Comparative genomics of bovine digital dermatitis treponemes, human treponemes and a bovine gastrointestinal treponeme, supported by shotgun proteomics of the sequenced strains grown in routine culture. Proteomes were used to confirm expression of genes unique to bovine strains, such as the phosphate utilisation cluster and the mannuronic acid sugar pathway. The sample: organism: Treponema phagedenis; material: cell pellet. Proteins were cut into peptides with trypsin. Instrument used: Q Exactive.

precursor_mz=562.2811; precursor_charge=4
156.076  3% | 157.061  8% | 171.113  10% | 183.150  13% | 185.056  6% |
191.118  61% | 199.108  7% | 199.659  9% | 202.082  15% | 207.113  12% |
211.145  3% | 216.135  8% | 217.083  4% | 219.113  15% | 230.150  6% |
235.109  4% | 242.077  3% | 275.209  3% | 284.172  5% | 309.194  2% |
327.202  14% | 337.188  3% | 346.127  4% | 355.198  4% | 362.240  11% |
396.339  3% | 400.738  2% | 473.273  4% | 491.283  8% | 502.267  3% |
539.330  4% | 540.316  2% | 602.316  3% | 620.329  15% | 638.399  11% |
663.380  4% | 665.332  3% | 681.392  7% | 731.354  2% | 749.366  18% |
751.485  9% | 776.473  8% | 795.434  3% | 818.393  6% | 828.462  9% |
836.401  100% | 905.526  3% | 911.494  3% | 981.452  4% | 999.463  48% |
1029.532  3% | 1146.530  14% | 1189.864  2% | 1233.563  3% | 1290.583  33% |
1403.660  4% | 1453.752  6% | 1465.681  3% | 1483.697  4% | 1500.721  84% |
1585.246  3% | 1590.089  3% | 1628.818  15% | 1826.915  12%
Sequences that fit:
  AFSNPTKPIGSFYSEEESKK, probability 0.99
Modifications: none
Theoretical neutral mass: 2245.0903 Da
Error: +2.2 ppm
Matched intensity: 82%
Observed mass: 2245.095 Da
Order not shown by the fragments: A1-F2, S3-N4, P5-T6
Marked peaks: 836.401 y7, 1500.721 y13, 191.118 a2, 999.463 y8, 1290.583 y11, 749.366 y6, 1628.818 y14, 219.113 b2, 620.329 y5, 202.082 int(SN), 1146.530 y9, 327.202 int(PTK), 183.150 int(PI-CO), 1826.915 y16, 207.113 int(FS-CO), 362.240 y3, 171.113 int(IG), 216.135 int(SK), 491.283 y4, 199.108 int(PT), 818.393 y7-H2O, 230.150 int(TK), 355.198 int(PIGS), 473.273 y4-H2O, 1403.660 y12, 235.109 int(FS), 1483.697 y13-NH3, 217.083 int(SE), 346.127 int(SEE), 981.452 y8-H2O, 1233.563 y10, 602.316 y5-H2O, 502.267 int(PIGSF), 275.209 y2, 211.145 int(PI), 665.332 int(PIGSFY), 731.354 y6-H2O, 309.194 int(PTK-H2O)